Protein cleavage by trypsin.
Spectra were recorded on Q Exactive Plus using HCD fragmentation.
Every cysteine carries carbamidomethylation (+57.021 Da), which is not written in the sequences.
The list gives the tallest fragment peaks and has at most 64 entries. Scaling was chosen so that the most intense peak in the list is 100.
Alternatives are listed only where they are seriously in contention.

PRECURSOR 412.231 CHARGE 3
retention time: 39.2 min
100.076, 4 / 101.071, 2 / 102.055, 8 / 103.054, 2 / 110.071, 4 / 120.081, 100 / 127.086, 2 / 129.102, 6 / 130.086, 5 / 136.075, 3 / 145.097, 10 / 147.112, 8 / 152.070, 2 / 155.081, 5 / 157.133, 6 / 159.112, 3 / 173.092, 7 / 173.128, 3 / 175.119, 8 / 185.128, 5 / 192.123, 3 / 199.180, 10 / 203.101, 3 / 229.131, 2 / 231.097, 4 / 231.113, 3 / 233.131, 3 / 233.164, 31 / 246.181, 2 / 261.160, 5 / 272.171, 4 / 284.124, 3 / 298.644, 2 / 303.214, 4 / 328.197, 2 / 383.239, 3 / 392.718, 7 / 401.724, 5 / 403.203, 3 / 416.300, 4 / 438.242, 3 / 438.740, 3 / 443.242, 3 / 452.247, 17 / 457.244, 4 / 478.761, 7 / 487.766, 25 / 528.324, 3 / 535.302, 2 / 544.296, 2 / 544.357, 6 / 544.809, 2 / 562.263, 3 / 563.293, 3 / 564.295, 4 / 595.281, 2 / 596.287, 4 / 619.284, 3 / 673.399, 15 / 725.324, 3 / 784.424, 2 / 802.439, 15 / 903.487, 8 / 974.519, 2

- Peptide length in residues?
  Length: 10 residues.

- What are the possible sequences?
  FLATEEQIRK - firm, 99%

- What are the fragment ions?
  147.112 -> y1, 303.214 -> y2, 416.300 -> y3, 544.357 -> y4, 673.399 -> y5, 802.439 -> y6, 401.724 -> y6²⁺, 903.487 -> y7, 452.247 -> y7²⁺, 974.519 -> y8, 487.766 -> y8²⁺, 261.160 -> b2, 129.102 -> y1-H2O, 130.086 -> y1-NH3, 328.197 -> y5-H2O²⁺, 784.424 -> y6-H2O, 392.718 -> y6-H2O²⁺, 443.242 -> y7-H2O²⁺, 478.761 -> y8-H2O²⁺, 535.302 -> y9-H2O²⁺, 233.164 -> a2, 145.097 -> int. AT-CO, 155.081 -> int. AT-H2O, 157.133 -> int. LA-CO, 173.092 -> int. AT, 185.128 -> int. LA, 203.101 -> int. TE-CO, 231.097 -> int. TE, 101.071 -> Imm-Q, 102.055 -> Imm-E, 120.081 -> Imm-F

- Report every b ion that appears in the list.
  b2.